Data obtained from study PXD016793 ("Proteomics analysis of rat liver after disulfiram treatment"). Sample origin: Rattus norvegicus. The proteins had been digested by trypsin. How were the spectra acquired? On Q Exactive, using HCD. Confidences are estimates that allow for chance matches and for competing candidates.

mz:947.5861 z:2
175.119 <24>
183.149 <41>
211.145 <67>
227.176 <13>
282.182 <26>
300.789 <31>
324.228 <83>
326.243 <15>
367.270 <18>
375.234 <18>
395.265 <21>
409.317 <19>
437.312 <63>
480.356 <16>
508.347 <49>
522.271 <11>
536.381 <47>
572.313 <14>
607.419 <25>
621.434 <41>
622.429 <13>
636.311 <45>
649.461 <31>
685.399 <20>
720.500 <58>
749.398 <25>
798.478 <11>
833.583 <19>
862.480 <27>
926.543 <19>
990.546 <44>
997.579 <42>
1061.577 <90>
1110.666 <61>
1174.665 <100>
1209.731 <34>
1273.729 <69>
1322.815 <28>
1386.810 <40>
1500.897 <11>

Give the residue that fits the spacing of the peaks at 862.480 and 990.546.
Gap of 128.066 observed, consistent with residue mass 128.059 for glutamine (Q).

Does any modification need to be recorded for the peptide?
Yes, modified as follows: oxidation on M14.

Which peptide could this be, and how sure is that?
  LAPLLLVLAQLINM[Oxidation]SLR (confidence 0.99)

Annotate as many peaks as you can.
175.119 y1 | 375.234 y3 | 522.271 y4 | 636.311 y5 | 749.398 y6 | 862.480 y7 | 990.546 y8 | 1061.577 y9 | 1174.665 y10 | 1273.729 y11 | 1386.810 y12 | 282.182 b3 | 395.265 b4 | 508.347 b5 | 621.434 b6 | 720.500 b7 | 833.583 b8 | 572.313 y5-CH4SO | 926.543 y8-CH4SO | 997.579 y9-CH4SO | 1110.666 y10-CH4SO | 1209.731 y11-CH4SO | 1322.815 y12-CH4SO | 685.399 y12-NH3^2 | 798.478 y14-NH3^2 | 367.270 a4 | 480.356 a5 | 183.149 internal PL-CO | 211.145 internal PL | 227.176 internal LL | 324.228 internal PLL | 326.243 internal LLV | 437.312 internal PLLL | 536.381 internal PLLLV | 649.461 internal PLLLVL

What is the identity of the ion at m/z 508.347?
m/z 508.347 is due to b5, that is, the first 5 residues (LAPLL), charge 1+.

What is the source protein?
UDP-glucose:glycoprotein glucosyltransferase 1 (Uggt1, Q9JLA3), residues 1003 to 1019; number of other genes with the same peptide: 1.

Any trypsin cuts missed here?
Missed cleavages: none.